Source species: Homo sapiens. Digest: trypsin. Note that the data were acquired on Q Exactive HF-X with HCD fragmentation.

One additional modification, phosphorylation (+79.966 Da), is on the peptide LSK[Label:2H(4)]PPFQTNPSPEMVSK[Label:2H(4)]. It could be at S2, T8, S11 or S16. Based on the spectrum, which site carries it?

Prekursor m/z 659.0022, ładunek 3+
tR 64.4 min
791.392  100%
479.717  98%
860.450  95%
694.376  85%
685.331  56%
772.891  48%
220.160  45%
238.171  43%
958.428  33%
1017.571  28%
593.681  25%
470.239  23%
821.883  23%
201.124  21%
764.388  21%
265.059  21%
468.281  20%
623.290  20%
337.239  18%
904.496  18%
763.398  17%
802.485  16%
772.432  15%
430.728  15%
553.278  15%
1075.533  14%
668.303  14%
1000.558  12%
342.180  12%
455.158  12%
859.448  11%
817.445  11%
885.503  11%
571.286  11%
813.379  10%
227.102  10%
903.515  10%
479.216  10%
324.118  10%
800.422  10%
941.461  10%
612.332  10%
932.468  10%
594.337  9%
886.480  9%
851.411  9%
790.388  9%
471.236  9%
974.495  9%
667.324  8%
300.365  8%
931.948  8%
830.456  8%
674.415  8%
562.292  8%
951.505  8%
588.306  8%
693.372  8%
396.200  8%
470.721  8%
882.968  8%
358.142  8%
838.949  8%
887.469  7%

y8++ at 479.717, y8 at 958.428 and b9 at 1017.571: consistent with S11, not with T8. y2 at 238.171, y4 at 468.281 and y6 at 694.376: consistent with S11, not with S16. A modification at S11 accounts for y8++ at 479.717, y8 at 958.428 and b9 at 1017.571, whereas one at S2 does not. LSK[Label:2H(4)]PPFQTNPS[Phospho]PEMVSK[Label:2H(4)], with S11 as the site.

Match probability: 0.99
Interpreted peaks:
- y2, 238.171
- y3, 337.239
- y4, 468.281
- y6, 694.376
- y8, 958.428
- y8++, 479.717
- y14++, 821.883
- b2, 201.124
- b6, 674.415
- b7, 802.485
- b9, 1017.571
- y2-H2O, 220.160
- y7-H3PO4, 763.398
- y8-H3PO4, 860.450
- y8-H3PO4++, 430.728
- y9-H3PO4, 974.495
- y10-H3PO4, 1075.533
- y14-H3PO4++, 772.891
- y15-H3PO4++, 838.949
- internal PE, 227.102
- internal PS[Phospho], 265.059
- internal PPF, 342.180
- internal PEM, 358.142
- internal PPFQ, 470.239
- internal PPFQT, 571.286
- internal PPFQTN, 685.331